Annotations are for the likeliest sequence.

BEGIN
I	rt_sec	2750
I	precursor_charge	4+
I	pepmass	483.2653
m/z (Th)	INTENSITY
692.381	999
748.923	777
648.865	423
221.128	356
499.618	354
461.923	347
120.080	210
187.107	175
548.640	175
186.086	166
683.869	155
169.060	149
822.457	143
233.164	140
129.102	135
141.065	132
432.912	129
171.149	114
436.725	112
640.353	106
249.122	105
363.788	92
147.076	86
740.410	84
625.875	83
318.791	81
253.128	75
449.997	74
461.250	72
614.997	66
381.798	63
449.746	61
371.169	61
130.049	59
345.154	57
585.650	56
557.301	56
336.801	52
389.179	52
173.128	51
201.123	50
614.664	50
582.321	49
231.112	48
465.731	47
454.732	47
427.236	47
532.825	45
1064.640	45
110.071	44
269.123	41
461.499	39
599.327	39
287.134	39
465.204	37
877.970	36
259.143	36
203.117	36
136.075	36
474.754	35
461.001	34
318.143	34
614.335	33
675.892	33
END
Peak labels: y1 +Q 147.076, y10^2 648.865, y10^3 432.912, y11^2 +S 692.381, y11^3 461.923, y12^2 +I 748.923, y12^3 499.618, y13^2 +F 822.457, y13^3 548.640, y14^3 +T 582.321, b2 +AN 186.086, b3 +T 287.134, y1-NH3 130.049, y10-NH3^2 640.353, y11-NH3^2 683.869, y12-NH3^2 740.410, b2-NH3 169.060, b3-H2O 269.123, int(IS-CO) 173.128, int(IS) 201.123, int(TF-CO) 221.128, int(TF-H2O) 231.112, int(TF) 249.122, immonium F 120.080
Call: ANTFISPQQRWRAKVQ (confidence 90%)
Modifications: none; Monoisotopic mass: 1929.0333 Da; Explained intensity: 67%; Bonds covered: 6 of 15; Stretches of unproven order: A1-N2, P7-V15

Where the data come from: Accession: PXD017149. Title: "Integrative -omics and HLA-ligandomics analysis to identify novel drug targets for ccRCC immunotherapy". The biological material was derived from Homo sapiens. The analysis was done without digesting the sample with a protease. The mass spectrometer used was LTQ Orbitrap, with HCD as the fragmentation method.